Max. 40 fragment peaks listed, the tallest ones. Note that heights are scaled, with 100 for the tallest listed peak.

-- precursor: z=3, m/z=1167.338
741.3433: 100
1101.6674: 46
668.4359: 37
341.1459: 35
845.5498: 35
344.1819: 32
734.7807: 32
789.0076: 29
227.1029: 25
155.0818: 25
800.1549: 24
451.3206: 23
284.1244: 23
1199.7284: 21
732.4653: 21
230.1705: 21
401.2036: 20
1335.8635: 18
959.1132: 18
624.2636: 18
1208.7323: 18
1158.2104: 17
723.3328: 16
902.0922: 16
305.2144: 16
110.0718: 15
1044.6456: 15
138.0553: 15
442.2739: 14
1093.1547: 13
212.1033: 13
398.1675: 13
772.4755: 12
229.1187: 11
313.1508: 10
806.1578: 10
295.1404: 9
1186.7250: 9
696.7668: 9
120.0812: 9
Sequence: [TMTpro]-RITK[TMTpro]LDQILLNGNNITMLVPGGEGPEV - very high
Mods: a TMTpro tag on the N-terminus and a TMTpro tag on K4; Elemental formula: C142[13C]14H265N37[15N]4O46S; Theoretical neutral mass: 3498.9729 Da; Bonds covered: 13 of 26; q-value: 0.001; Protein match: U6 snRNA-associated Sm-like protein LSm5 (Lsm5, P62322); Neutral mass: 3498.992 Da; Stretches of unproven order: R1-D6, G12-N13, M17-V19, P20-E23, P25-V27
Ions assigned:
741.3433: 100 y8
1101.6674: 46 b14++
668.4359: 37 b6++
341.1459: 35 PGGE internal
845.5498: 35 b9++
344.1819: 32 y3
734.7807: 32 ?
789.0076: 29 b8++
227.1029: 25 PE internal
155.0818: 25 PG internal
800.1549: 24 ?
451.3206: 23 ?
284.1244: 23 EGP internal
1199.7284: 21 b16-H2O++
732.4653: 21 b7++
230.1705: 21 ?
401.2036: 20 y4
1335.8635: 18 b6
959.1132: 18 b11++
624.2636: 18 ?
1208.7323: 18 b16++
1158.2104: 17 b15++
723.3328: 16 y8-H2O
902.0922: 16 b10++
305.2144: 16 intact tag
110.0718: 15 ?
1044.6456: 15 b13++
138.0553: 15 ?
442.2739: 14 ?
1093.1547: 13 b14-NH3++
212.1033: 13 PGG internal
398.1675: 13 PGGEG internal
772.4755: 12 ?
229.1187: 11 y2-H2O
313.1508: 10 ?
806.1578: 10 ?
295.1404: 9 ?
1186.7250: 9 ?
696.7668: 9 ?
120.0812: 9 ?

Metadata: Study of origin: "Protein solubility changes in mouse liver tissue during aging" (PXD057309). The sample was taken from Mus musculus. Sample details: run type: fraction series; material: liver; fraction: 15. Digested with trypsin. The peptide ions were fragmented by HCD; the mass spectrometer was Orbitrap Exploris 480.